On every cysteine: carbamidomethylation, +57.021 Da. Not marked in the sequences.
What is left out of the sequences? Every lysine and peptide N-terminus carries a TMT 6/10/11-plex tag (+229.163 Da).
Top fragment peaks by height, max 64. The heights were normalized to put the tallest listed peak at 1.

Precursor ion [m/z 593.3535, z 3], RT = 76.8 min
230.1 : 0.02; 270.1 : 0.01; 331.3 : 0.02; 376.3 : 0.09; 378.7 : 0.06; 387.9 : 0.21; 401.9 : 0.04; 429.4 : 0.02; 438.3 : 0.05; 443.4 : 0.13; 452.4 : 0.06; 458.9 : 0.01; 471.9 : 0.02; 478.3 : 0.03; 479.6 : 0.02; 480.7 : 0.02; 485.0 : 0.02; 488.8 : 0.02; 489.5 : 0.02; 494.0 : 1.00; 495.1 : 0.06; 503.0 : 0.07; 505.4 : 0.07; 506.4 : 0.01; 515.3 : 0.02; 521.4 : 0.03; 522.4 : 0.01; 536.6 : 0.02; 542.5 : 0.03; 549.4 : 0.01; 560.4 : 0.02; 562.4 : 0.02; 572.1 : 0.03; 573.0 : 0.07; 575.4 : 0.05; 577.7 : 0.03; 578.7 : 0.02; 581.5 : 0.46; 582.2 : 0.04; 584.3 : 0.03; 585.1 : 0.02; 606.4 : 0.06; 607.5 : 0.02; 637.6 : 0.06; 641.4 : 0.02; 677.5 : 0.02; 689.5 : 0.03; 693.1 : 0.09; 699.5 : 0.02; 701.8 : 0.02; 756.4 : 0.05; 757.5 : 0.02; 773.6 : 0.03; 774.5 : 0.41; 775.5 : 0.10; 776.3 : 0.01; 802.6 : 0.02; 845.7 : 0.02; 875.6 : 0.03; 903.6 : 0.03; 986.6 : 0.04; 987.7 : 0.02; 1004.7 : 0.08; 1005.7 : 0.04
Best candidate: FAVAALTTPATEK (firm)
Mods: only the fixed ones
Chemical formula: C76[13C]8H138N16[15N]2O23
Mass error: -0.3 ppm
Backbone bonds with an ion: 7 of 12
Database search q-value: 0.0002
Measured neutral mass: 1777.039 Da
Peaks accounted for: y1 376.3, y5²⁺ 387.9, b6²⁺ 401.9, y6²⁺ 438.3, b7-H2O²⁺ 443.4, b7²⁺ 452.4, y7²⁺ 488.8, b8-H2O²⁺ 494.0, b8²⁺ 503.0, y2 505.4, y2 isotope 506.4, y3 606.4, y3 isotope 607.5, b11²⁺ 637.6, b5 689.5, b12-H2O²⁺ or y12-NH3²⁺ 693.1, y5 774.5, y5 isotope 775.5, b6 802.6, y6 875.6, b7 903.6, b8 1004.7, b8 isotope 1005.7

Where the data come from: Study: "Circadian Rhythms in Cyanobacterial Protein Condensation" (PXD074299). The biological source of the sample is Synechococcus elongatus PCC 7942 = FACHB-805. Sample details: strain: PCC 7942; time: dusk; extract: insoluble pellet fraction. The protease used was trypsin. Spectra from Orbitrap Fusion Lumos, fragmentation method CID. The fragment scans are low resolution (about ±0.5 m/z).